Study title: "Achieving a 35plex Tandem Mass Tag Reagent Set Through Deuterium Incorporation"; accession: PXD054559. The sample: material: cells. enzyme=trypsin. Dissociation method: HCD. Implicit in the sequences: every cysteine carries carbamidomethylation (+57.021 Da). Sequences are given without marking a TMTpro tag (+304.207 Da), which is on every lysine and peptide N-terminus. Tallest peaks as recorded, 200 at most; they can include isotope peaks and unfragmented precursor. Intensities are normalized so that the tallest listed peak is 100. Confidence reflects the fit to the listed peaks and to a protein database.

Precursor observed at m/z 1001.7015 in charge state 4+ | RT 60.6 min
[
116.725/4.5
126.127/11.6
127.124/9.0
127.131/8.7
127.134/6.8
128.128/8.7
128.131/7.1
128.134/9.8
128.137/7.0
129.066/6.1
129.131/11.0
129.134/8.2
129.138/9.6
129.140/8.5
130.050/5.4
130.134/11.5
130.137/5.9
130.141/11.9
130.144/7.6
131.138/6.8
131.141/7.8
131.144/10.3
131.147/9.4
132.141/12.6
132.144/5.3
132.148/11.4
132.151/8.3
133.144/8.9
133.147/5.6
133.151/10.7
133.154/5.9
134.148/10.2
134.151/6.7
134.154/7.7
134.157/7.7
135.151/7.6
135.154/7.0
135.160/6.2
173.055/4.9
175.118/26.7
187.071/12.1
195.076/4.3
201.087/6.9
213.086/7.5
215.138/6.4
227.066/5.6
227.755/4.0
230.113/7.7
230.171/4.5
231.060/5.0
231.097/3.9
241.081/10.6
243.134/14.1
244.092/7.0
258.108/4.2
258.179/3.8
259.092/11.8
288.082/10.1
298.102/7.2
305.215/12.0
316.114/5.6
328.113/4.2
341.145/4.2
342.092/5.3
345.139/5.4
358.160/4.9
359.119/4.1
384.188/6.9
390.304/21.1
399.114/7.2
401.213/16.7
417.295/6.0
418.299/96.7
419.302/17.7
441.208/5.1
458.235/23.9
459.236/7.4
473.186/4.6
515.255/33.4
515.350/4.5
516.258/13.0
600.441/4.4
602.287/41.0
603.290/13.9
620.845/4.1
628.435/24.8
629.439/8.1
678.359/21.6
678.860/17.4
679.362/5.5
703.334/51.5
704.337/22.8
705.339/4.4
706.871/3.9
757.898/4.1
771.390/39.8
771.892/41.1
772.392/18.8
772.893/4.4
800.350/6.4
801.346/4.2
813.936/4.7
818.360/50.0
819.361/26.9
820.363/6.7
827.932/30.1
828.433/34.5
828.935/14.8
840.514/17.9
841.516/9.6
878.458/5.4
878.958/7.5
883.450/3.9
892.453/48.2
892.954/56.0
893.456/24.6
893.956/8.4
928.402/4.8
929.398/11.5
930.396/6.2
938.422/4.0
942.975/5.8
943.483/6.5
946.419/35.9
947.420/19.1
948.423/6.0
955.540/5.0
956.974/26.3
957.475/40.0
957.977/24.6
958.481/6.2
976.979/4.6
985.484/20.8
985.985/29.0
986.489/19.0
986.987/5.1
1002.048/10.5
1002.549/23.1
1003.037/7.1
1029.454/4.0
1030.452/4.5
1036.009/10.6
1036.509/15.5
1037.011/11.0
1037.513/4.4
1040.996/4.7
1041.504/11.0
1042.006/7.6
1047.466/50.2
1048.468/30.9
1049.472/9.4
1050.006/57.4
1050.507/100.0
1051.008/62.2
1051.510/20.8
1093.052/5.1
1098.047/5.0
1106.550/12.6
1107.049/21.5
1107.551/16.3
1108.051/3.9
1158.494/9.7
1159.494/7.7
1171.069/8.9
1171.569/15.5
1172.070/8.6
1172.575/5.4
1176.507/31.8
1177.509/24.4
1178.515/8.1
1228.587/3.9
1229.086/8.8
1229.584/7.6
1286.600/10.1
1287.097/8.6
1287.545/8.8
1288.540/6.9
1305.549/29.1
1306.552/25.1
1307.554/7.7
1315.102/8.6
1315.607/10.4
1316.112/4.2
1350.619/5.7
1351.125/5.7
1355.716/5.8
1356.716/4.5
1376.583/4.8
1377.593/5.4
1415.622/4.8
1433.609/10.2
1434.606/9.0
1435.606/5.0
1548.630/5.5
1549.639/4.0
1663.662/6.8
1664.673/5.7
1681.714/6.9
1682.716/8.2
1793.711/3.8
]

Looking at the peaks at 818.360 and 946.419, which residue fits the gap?
With a residue mass of 128.059, glutamine (Q) matches the gap of 128.059.

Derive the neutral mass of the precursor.
Using (m/z − 1.00728) × 4, the mass is 4002.777 Da.

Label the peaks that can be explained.
175.118 → y1
401.213 → y3
458.235 → y4
515.255 → y5
602.287 → y6
703.334 → y7
818.360 → y8
946.419 → y9
1047.466 → y10
1176.507 → y11
1305.549 → y12
1376.583 → y13
1433.609 → y14
1548.630 → y15
1663.662 → y16
418.299 → b1
515.350 → b2
628.435 → b3
840.514 → b5
955.540 → b6
620.845 → b8++
1355.716 → b9
678.359 → b9++
706.871 → b10++
771.390 → b11++
827.932 → b12++
892.453 → b13++
956.974 → b14++
985.484 → b15++
1050.006 → b16++
1106.550 → b17++
1171.069 → b18++
1228.587 → b19++
384.188 → y3-NH3
441.208 → y4-NH3
800.350 → y8-H2O
928.402 → y9-H2O
929.398 → y9-NH3
1029.454 → y10-H2O
1158.494 → y11-H2O
1287.545 → y12-H2O
883.450 → b13-H2O++
976.979 → b15-NH3++
1040.996 → b16-H2O++
390.304 → a1
600.441 → a3
129.066 → GA internal
173.055 → DG internal
187.071 → GE internal
201.087 → AE internal
213.086 → PD internal
215.138 → EL-CO internal
230.113 → TQ internal
231.060 → DD internal
231.097 → ET internal
241.081 → EE-H2O internal
243.134 → EL internal
244.092 → QD internal
258.108 → GAE internal
259.092 → EE internal
288.082 → DDG internal
298.102 → EEG-H2O internal
316.114 → EEG internal
328.113 → PDD internal
341.145 → GGPE internal
345.139 → TQD internal
358.160 → LED internal
359.119 → DDGA internal
473.186 → LEDD internal
305.215 → tag ion
126.127 → reporter
127.124 → reporter
127.131 → reporter
127.134 → reporter
128.128 → reporter
128.131 → reporter
128.134 → reporter
128.137 → reporter
129.131 → reporter
129.134 → reporter
129.138 → reporter
129.140 → reporter
130.134 → reporter
130.137 → reporter
130.141 → reporter
130.144 → reporter
131.138 → reporter
131.141 → reporter
131.144 → reporter
131.147 → reporter
132.141 → reporter
132.144 → reporter
132.148 → reporter
132.151 → reporter
133.144 → reporter
133.147 → reporter
133.151 → reporter
133.154 → reporter
134.148 → reporter
134.151 → reporter
134.154 → reporter
134.157 → reporter
135.151 → reporter
135.154 → reporter
135.160 → reporter
419.302 → b1 M+1
459.236 → y4 M+1
516.258 → y5 M+1
603.290 → y6 M+1
629.439 → b3 M+1
678.860 → b9++ M+1
679.362 → b9++ M+2
704.337 → y7 M+1
705.339 → y7 M+2
771.892 → b11++ M+1
772.392 → b11++ M+2
772.893 → b11++ M+3
819.361 → y8 M+1
820.363 → y8 M+2
828.433 → b12++ M+1
828.935 → b12++ M+2
841.516 → b5 M+1
892.954 → b13++ M+1
893.456 → b13++ M+2
893.956 → b13++ M+3
930.396 → y9-NH3 M+1
947.420 → y9 M+1
948.423 → y9 M+2
957.475 → b14++ M+1
957.977 → b14++ M+2
958.481 → b14++ M+3
985.985 → b15++ M+1
986.489 → b15++ M+2
986.987 → b15++ M+3
1030.452 → y10-H2O M+1
1041.504 → b16-H2O++ M+1
1042.006 → b16-H2O++ M+2
1048.468 → y10 M+1
1049.472 → y10 M+2
1050.507 → b16++ M+1
1051.008 → b16++ M+2
1051.510 → b16++ M+3
1107.049 → b17++ M+1
1107.551 → b17++ M+2
1108.051 → b17++ M+3
1159.494 → y11-H2O M+1
1171.569 → b18++ M+1
1172.070 → b18++ M+2
1172.575 → b18++ M+3
1177.509 → y11 M+1
1178.515 → y11 M+2
1229.086 → b19++ M+1
1229.584 → b19++ M+2
1288.540 → y12-H2O M+1
1306.552 → y12 M+1
1307.554 → y12 M+2
1356.716 → b9 M+1
1377.593 → y13 M+1
1434.606 → y14 M+1
1435.606 → y14 M+2
1549.639 → y15 M+1
1664.673 → y16 M+1

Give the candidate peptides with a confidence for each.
{"LPLPDDREDGELEEGELEDDGAEETQDTSGGPER": "high, 99%"}

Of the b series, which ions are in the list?
b1, b2, b3, b5, b6, b8, b9, b10, b11, b12, b13, b14, b15, b16, b17, b18 and b19.